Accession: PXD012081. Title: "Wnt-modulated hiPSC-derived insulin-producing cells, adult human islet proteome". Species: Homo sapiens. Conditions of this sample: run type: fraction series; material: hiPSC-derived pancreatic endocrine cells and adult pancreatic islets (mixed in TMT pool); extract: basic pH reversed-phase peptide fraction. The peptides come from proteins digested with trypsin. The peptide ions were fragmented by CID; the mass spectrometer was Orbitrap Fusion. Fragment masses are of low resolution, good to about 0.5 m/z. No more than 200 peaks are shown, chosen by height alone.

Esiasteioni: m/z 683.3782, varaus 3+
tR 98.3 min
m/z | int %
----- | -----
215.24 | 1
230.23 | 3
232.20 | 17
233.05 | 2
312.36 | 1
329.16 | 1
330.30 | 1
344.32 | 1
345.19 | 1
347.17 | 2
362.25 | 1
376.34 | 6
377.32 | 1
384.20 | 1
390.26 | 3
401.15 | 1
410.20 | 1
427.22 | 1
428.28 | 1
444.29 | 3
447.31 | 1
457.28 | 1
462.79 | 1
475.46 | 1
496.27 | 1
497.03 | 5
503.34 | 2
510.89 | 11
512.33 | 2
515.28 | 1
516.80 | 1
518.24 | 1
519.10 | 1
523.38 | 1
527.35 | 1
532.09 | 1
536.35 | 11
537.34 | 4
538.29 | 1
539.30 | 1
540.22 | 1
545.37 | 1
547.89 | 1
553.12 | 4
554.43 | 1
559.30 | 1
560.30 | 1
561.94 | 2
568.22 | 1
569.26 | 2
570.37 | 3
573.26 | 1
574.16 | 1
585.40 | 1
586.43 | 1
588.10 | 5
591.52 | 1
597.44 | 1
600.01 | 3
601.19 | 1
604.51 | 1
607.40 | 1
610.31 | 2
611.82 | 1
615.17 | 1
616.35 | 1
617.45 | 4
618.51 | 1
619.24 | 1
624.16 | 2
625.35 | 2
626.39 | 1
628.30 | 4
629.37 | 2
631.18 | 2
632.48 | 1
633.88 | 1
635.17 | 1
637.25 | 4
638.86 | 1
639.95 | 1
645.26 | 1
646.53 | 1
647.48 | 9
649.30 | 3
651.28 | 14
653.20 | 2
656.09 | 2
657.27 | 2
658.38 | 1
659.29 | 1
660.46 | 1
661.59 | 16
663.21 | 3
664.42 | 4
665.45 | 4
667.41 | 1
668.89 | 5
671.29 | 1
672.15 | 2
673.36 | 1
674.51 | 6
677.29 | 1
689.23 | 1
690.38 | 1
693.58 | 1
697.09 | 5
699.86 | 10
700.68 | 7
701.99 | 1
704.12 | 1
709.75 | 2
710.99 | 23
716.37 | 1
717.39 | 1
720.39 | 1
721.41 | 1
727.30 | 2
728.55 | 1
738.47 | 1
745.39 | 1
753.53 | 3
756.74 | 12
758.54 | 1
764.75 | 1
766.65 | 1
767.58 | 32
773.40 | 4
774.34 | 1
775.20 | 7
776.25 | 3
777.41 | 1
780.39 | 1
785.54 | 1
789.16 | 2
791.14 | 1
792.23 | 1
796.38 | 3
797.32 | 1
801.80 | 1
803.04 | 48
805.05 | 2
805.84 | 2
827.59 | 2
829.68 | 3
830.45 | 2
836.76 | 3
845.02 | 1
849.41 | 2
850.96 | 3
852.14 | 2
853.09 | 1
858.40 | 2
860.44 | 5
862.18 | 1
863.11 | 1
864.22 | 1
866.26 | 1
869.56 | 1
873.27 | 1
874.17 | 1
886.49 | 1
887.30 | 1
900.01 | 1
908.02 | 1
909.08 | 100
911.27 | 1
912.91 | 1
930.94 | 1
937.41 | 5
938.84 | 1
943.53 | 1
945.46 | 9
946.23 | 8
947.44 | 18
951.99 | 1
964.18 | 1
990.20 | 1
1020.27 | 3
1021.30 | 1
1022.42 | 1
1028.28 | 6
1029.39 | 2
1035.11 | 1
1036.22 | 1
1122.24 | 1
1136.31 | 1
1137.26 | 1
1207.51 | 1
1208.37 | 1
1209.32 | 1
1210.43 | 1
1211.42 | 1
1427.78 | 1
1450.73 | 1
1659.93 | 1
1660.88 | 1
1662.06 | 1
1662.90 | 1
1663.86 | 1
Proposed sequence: (+229.16)-C(+57.02)IC(+57.02)K(+229.16)PGFVLAPN(+0.98)GR (firm, 99%)
Calculated monoisotopic mass: 2047.1113 Da
Error: +0.7 ppm
Backbone bonds with an ion: 10 of 13
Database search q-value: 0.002
Neutral mass: 2047.113 Da
Peak annotations: 909.08 [b12^2], 803.04 [b10^2], 767.58 [b9^2], 710.99 [b8^2], 232.20 [y2], 661.59 [b7^2], 510.89 [b4^2], 937.41 [b13^2], 628.30 [y6], 773.40 [y12^2], 444.29 [y4], 390.26 [b1], 663.21 [b3], 727.30 [y7]